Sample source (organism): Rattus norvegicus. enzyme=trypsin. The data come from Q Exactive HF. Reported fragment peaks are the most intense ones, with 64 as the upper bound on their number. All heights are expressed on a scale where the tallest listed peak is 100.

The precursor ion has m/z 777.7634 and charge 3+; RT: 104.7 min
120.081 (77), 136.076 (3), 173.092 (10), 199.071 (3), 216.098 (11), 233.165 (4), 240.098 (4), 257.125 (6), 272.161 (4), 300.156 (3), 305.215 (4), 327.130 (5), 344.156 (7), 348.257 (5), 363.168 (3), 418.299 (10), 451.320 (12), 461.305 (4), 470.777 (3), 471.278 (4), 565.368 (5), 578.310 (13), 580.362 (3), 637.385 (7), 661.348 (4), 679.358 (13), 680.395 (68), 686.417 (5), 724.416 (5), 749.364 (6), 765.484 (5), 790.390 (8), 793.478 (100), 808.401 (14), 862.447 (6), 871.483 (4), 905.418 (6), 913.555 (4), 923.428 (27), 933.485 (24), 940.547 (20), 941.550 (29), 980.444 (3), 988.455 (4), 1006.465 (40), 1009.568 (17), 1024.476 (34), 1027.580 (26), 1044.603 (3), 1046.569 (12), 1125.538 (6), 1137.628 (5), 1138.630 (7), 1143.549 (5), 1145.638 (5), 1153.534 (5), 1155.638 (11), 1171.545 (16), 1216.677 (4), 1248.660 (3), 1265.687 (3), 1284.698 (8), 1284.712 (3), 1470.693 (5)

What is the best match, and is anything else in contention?
1) (tmtpro)-AEEDLALVAIMFSGEK(tmtpro) | 99%

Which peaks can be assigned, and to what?
451.320 [y1], 580.362 [y2], 637.385 [y3], 724.416 [y4], 871.483 [y5], 749.364 [b4], 862.447 [b5], 933.485 [b6], 1046.569 [b7], 1145.638 [b8], 1216.677 [b9], 348.257 [a1], 300.156 [int. DLA], 120.081 [imm(F)], 305.215 [tag ion]